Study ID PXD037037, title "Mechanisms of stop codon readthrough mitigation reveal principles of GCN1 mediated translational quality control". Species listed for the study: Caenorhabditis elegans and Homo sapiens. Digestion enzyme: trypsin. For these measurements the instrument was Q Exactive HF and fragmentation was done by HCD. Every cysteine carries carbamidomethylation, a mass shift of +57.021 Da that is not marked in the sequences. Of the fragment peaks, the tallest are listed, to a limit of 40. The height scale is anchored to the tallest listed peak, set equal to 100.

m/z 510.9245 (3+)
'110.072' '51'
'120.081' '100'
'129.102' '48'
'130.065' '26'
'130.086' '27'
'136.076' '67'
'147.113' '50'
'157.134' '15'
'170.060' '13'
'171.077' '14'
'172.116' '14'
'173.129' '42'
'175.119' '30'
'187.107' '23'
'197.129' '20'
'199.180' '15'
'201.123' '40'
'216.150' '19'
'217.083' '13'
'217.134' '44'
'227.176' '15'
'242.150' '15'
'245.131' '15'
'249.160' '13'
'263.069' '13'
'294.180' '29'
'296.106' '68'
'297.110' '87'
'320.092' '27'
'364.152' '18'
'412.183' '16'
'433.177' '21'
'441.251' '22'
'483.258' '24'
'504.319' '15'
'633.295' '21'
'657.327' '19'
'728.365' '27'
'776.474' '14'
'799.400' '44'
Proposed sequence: ISIGM[+15.9949]DVAASEFFK [0.99]
Chemical formula: C69H107N15O22S
Mass error: +5.3 ppm
Bonds covered: 8 of 13
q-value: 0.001
Protein match: Enolase (enol-1, Q27527)
Protein positions: 240-253
Protein's organism: Caenorhabditis elegans
Fragment matches:
- imm. F, 120.081
- y1, 147.113
- y1-H2O, 129.102
- y7, 799.400
- a2, 173.129
- b2, 201.123
- y2, 294.180
- internal GM[+15.9949]D, 320.092
- y1-NH3, 130.086
- y6, 728.365
- y3, 441.251
- b6, 633.295
- internal IGM[+15.9949]D, 433.177
- y5, 657.327
- internal SEF, 364.152
- internal VAA, 242.150